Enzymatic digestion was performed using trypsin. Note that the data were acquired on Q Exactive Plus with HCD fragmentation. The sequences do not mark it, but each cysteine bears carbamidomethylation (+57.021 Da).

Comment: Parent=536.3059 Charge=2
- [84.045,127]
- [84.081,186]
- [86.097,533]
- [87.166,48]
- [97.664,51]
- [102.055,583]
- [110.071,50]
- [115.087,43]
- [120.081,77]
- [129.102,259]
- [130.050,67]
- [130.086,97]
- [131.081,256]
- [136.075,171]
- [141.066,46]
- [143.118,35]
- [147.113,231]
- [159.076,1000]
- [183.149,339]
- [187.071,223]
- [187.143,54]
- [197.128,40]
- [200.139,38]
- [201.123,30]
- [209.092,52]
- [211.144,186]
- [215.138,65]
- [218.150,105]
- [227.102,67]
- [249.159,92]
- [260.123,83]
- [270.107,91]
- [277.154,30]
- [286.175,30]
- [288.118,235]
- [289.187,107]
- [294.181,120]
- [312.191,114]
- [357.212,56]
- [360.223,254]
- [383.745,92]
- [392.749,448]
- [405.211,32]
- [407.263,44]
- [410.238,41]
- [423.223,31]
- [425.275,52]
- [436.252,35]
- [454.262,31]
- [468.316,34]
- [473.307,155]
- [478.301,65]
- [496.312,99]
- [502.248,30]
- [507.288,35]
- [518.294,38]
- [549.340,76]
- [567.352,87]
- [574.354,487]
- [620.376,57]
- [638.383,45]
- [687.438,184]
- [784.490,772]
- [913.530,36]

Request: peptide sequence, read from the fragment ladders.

The neutral mass calculated from the precursor m/z 536.3059 and charge 2+ is 1070.597 Da.

Stepping through the y ions from the C-terminus, beginning from water plus a proton (19.018):
y1 147.113: +128.095 = K
y2 218.150: +71.037 = A
y3 289.187: +71.037 = A
y4 360.223: +71.036 = A
y5 473.307: +113.084 = L/I
y6 574.354: +101.047 = T
y7 687.438: +113.084 = L/I
y8 784.490: +97.052 = P
y9 913.530: +129.040 = E
Difference between MH+ and the last y ion: 158.07 = possibly A + S, or G + T (order not shown)

b ladder, read from the N-terminal end, beginning with a proton (1.007):
b2 159.076: +158.069 = possibly A + S, or G + T (order not shown)
b3 288.118: +129.042 = E

These steps get as far as {158.069}EPLTLAAAK, leaving the gaps open. Leu and Ile weigh the same, so both are written L.

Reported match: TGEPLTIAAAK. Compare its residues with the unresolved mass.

- TG: calculated 158.069, observed 158.069
Its calculated mass is 1070.597 Da, and the precursor gives 1070.597.

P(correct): 99%
Fragment annotation:
- b2, 159.076
- y8, 784.490
- immonium E, 102.055
- immonium L/I, 86.097
- y6, 574.354
- y8^2, 392.749
- int PL-CO, 183.149
- y1-H2O, 129.102
- a2, 131.081
- y4, 360.223
- b3, 288.118
- y1, 147.113
- int GE, 187.071
- int PL, 211.144
- immonium K-NH3, 84.081
- y7, 687.438
- y5, 473.307
- immonium E-H2O, 84.045
- int PLT-H2O, 294.181
- int PLT, 312.191
- y3, 289.187
- y2, 218.150
- int PLTIA, 496.312
- y1-NH3, 130.086
- y8-H2O^2, 383.745
- b3-H2O, 270.107
- int PLTIAA, 567.352
- a3, 260.123
- int EP, 227.102
- int LT, 215.138
- int TIAA, 357.212
- int LT-CO, 187.143
- int PLTI, 425.275
- int EP-H2O, 209.092
- b2-H2O, 141.066
- int LT-H2O, 197.128
- y2-H2O, 200.139
- y9, 913.530
- int TIA, 286.175
- y2-NH3, 201.123